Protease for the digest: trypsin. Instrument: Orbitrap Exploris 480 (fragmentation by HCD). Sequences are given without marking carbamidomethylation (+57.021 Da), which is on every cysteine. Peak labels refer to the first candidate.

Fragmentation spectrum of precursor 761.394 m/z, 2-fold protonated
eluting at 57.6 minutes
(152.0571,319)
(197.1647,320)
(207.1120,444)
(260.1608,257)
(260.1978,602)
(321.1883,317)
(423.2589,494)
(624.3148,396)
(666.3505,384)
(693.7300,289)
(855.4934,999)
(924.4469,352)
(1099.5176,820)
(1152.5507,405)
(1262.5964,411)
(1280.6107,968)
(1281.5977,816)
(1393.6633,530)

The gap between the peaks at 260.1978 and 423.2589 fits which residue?
The step is 163.0611; tyrosine (Y) has residue mass 163.0633 and matches it.

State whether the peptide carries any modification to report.
None to report.

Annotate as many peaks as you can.
* 260.20 = y2
* 423.26 = y3
* 666.35 = y6
* 924.45 = y8
* 1152.55 = y10
* 1280.61 = y12
* 1099.52 = b11
* 1262.60 = b12

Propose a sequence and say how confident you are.
1. KLGAEVEEGADYLK, probability 99%

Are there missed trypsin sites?
The count is 1, after K1.

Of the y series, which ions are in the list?
y2, y3, y6, y8, y10 and y12.